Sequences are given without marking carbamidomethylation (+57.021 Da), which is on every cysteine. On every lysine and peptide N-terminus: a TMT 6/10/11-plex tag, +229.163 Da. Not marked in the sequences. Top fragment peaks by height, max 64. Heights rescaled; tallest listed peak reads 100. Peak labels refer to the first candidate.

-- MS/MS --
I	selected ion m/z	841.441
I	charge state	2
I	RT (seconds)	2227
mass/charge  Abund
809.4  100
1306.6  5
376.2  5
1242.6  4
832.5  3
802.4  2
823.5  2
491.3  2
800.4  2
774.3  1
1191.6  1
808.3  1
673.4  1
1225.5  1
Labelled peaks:
mz,ion
376.2,y(1)
491.3,y(2)
673.4,b(4)
802.4,b(5)
832.5,precursor-H2O++
1191.6,b(8)
1306.6,b(9)
Rank 1: VQSEEM(ox)LEDK (prob. 90%)
Bond coverage: 4 of 9
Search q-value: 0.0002
Measured neutral mass: 1680.867 Da
Order not shown by the fragments: V1-E4, M6-E8

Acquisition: Sample species: Homo sapiens. Experimental condition: run type: fraction series; strain: Jurkat; material: cells; health: T-cell acute lymphoblastic leukemia cell line; time: 4 hours; tmt channels: vehicle (DMSO) x3, ALV1 1 µM, ALV2 1 µM; fraction: 4. The proteins were cleaved with trypsin. Note that the data were acquired on Orbitrap Fusion Lumos with CID fragmentation. Fragment tolerance: 0.5 m/z.